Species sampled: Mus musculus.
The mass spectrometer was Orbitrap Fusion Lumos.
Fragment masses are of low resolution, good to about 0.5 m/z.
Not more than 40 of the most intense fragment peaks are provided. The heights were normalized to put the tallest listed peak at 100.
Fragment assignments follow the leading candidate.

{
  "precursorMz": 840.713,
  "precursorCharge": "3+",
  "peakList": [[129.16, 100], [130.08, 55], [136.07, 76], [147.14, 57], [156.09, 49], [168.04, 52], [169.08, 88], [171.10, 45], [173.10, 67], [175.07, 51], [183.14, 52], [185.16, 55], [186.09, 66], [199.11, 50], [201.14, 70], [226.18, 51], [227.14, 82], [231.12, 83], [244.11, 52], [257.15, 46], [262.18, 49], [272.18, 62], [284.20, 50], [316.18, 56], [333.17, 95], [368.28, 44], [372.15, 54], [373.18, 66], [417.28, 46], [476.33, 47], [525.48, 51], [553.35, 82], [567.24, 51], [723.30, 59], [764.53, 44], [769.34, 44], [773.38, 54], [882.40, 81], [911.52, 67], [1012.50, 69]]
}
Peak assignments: none made
Plausible peptides: unassigned
Precursor neutral mass: 2519.117 Da